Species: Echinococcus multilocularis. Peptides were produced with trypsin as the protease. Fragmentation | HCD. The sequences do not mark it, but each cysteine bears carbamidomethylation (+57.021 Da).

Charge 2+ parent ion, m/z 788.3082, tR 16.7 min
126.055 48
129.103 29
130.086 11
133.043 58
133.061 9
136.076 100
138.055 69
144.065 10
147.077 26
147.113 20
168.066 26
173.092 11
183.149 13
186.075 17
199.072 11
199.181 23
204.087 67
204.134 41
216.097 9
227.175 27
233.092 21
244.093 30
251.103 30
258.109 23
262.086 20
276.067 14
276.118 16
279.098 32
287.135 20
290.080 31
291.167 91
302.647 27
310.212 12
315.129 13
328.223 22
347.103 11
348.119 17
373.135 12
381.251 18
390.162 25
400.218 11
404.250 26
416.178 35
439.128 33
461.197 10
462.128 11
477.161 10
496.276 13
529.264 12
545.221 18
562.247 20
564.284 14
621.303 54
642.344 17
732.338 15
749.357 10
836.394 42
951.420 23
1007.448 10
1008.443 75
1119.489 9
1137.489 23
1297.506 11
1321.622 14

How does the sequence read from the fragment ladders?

For precursor m/z 788.3082 and charge 2+: neutral mass 1574.602 Da.

Starting from water plus a proton (19.018), the y series reads from the C-terminus:
y1 147.113: +128.095 = K
y2 204.134: +57.021 = G
y3 291.167: +87.033 = S
y4 404.250: +113.083 = L/I
y5 564.284: +160.034 = C(+57.02)
y6 621.303: +57.019 = G
y7 749.357: +128.054 = Q
y8 836.394: +87.037 = S
y9 951.420: +115.026 = tentatively D
y10 1008.443: +57.023 = G
y11 1137.489: +129.046 = E
y12 1297.506: +160.017 = C(+57.02)
From the last y ion to the intact peptide (MH+): 278.10 = possibly D + Y, or F + M (order not shown)

b series, N-terminal end first, starting from the mass of a proton (1.007):
b2 279.098: +278.091 = possibly D + Y, or F + M, or M + M(+15.99) (order not shown)
b3 439.128: +160.030 = C(+57.02)

The steps fix [278.091 Da]CEG[115.026 Da]SQGCLSGK, where a mass stands for residues that they leave open. Read L as L or I.

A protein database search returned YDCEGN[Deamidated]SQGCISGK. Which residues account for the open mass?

278.091 = YD (calculated 278.090)
115.026 = N[Deamidated] (calculated 115.027)
Total: 1574.598 Da calculated, 1574.602 Da from the precursor.

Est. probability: 99%
What each peak is: 129.103 y1-H2O | 130.086 y1-NH3 | 133.043 immonium C(cam) | 136.076 immonium Y | 147.113 y1 | 204.134 y2 | 216.097 internal SQ | 251.103 a2 | 262.086 internal CE-CO | 276.067 internal DC | 279.098 b2 | 290.080 internal CE | 291.167 y3 | 347.103 internal CEG | 404.250 y4 | 439.128 b3 | 462.128 internal DCEG | 564.284 y5 | 621.303 y6 | 732.338 y7-NH3 | 749.357 y7 | 836.394 y8 | 951.420 y9 | 1008.443 y10 | 1137.489 y11 | 1297.506 y12